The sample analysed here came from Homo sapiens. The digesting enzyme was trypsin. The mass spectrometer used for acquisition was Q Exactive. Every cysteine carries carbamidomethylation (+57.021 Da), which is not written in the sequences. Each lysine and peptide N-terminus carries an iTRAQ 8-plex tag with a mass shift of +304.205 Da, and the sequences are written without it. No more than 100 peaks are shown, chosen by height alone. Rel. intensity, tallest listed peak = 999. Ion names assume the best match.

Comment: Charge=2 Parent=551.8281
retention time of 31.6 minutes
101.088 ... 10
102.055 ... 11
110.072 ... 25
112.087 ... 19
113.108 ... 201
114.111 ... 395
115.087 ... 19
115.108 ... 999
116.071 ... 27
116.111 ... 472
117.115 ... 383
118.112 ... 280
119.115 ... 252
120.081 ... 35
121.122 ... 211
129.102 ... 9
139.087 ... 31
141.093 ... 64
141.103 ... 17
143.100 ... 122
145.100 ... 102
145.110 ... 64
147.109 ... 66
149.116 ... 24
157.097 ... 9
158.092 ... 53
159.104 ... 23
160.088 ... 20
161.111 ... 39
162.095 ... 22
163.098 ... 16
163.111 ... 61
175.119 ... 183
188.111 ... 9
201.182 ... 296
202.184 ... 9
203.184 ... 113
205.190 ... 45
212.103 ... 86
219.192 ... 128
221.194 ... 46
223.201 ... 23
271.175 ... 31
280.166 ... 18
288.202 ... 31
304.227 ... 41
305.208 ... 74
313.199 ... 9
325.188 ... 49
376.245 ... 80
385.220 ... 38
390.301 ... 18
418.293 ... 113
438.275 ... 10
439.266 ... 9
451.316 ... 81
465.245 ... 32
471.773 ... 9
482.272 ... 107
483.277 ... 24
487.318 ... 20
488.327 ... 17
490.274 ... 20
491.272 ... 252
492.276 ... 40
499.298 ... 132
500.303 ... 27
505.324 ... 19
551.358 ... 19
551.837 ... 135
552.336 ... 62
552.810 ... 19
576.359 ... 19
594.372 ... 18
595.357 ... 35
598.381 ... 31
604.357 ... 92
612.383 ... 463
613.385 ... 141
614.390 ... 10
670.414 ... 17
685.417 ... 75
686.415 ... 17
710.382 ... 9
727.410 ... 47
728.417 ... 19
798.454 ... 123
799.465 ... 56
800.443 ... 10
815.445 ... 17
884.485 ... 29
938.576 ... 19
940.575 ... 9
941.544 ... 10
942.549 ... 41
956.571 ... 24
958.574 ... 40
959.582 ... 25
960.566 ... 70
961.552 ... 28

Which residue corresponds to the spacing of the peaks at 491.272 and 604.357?
The difference is 113.085, which corresponds to leucine or isoleucine (L/I), residue mass 113.084.

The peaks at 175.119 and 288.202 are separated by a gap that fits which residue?
Measured gap 113.083 versus residue mass 113.084: a match to leucine or isoleucine (L/I).

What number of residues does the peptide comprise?
7 residues long.

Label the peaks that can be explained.
imm(R-17): 112.087
tag reporter: 113.108
tag reporter: 114.111
tag reporter: 115.108
tag reporter: 116.111
tag reporter: 117.115
tag reporter: 118.112
tag reporter: 119.115
tag reporter: 121.122
y1-17: 158.092
y1: 175.119
y2-17: 271.175
y2: 288.202
int. IPN: 325.188
b1: 376.245
y3-17: 385.220
y4-17: 482.272
y4-17+i: 483.277
b2: 491.272
b2+i: 492.276
y4: 499.298
y4+i: 500.303
a3: 576.359
y5-17: 595.357
b3: 604.357
y5: 612.383
y5+i: 613.385
y5+2i: 614.390
y6-17: 710.382
y6: 727.410
y6+i: 728.417
b5: 815.445

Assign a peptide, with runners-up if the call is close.
  ADIPNLR [99%]

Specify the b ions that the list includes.
b1, b2, b3 and b5.

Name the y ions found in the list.
y1, y2, y4, y5 and y6.

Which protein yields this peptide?
Mimecan (OGN, P20774), residues 140 to 146.

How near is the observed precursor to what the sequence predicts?
Compared with the calculated m/z (551.8297), the error amounts to -3.0 ppm.